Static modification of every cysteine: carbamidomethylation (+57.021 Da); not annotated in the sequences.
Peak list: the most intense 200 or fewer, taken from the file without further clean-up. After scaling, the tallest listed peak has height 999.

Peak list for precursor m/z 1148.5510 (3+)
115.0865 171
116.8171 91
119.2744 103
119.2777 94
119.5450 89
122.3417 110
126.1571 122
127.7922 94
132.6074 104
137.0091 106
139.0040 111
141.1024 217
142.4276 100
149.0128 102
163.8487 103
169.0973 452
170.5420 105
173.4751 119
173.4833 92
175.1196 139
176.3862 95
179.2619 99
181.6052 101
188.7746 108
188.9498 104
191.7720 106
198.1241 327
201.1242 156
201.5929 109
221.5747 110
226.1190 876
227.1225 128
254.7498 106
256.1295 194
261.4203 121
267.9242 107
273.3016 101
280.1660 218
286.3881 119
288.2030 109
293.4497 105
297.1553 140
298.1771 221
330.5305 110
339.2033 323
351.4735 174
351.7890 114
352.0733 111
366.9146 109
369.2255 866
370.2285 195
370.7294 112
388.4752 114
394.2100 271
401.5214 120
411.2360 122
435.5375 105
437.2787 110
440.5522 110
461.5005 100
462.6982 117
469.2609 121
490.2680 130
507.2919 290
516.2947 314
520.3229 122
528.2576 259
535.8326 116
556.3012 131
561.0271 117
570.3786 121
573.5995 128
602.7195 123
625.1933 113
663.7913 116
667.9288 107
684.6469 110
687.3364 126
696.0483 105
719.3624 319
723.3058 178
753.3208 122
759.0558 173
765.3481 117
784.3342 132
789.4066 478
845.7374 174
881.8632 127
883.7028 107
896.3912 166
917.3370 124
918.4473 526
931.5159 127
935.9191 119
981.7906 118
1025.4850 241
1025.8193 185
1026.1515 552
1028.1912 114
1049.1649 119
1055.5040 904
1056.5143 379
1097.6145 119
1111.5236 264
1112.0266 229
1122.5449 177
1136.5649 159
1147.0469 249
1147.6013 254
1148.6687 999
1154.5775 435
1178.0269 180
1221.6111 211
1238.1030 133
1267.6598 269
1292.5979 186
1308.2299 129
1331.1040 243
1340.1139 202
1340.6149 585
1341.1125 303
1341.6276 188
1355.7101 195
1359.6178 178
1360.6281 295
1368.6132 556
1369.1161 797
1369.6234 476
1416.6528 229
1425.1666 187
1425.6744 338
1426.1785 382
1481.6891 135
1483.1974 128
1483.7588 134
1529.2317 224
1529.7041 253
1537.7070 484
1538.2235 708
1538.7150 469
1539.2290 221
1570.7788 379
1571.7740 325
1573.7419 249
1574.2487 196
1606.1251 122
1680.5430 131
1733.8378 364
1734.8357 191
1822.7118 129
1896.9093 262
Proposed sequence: LSPAPQLGPSSDAHTSYYSESLVHESWFPPR selected as M+1
Confidence in the match: 90%
Also possible: none
Modifications: none; Molecular formula: C156H224N40O49; Calculated monoisotopic mass: 3441.6266 Da; Explained intensity: 50%; Backbone bonds with an ion: 17 of 30; Source protein: SUN domain-containing protein 2 (SUN2, Q9UH99); Taxon: Homo sapiens; Residues the ladder does not order: L1-S2, A4-Q6, P9-A13, H14-S16, S19-S21, S26-W27
Fragment assignments:
m/z 175.12: y1 +R
m/z 369.23: y3 +PP
m/z 516.29: y4 +F
m/z 789.41: y6 +SW
m/z 918.45: y7 +E
m/z 1055.50: y8 +H
m/z 528.26: y8²⁺
m/z 1154.58: y9 +V
m/z 1267.66: y10 +L
m/z 1570.78: y13 +SES
m/z 1733.84: y14 +Y
m/z 1896.91: y15 +Y
m/z 1111.52: y18²⁺ +HTS
m/z 1340.11: y23²⁺
m/z 1368.61: y24²⁺ +G
m/z 1425.17: y25²⁺ +L
m/z 1049.16: y28³⁺ +APQ
m/z 201.12: b2 +LS
m/z 298.18: b3 +P
m/z 1221.61: b13
m/z 1537.71: b28²⁺
m/z 1136.56: y9-H2O
m/z 1331.10: y23-H2O²⁺
m/z 1359.62: y24-H2O²⁺
m/z 1416.65: y25-NH3²⁺
m/z 280.17: b3-H2O
m/z 141.10: int(PA-CO)
m/z 169.10: int(PA)
m/z 198.12: int(PQ-CO)
m/z 226.12: int(PQ)
m/z 256.13: int(SPA)
m/z 297.16: int(APQ)
m/z 339.20: int(PQL)
m/z 394.21: int(PAPQ)
m/z 507.29: int(PAPQL)
m/z 227.12: int(PQ) 13C
m/z 370.23: y3 13C
m/z 1056.51: y8 13C
m/z 1112.03: y18²⁺ 13C
m/z 1340.61: y23²⁺ 13C
m/z 1341.11: y23²⁺ 13C2
m/z 1369.12: y24²⁺ 13C
m/z 1369.62: y24²⁺ 13C2
m/z 1425.67: y25²⁺ 13C
m/z 1426.18: y25²⁺ 13C2
m/z 1571.77: y13 13C
m/z 1734.84: y14 13C

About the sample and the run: The sample was prepared from Homo sapiens. Sample details: clinical group: histologically normal; time: adult; material: natural killer cells; extract: SDS-PAGE gel protein fractionation; method: gel fractionation, LTQ Orbitrap Elite; fraction: 10. Protease for the digest: trypsin. Fragmentation by HCD.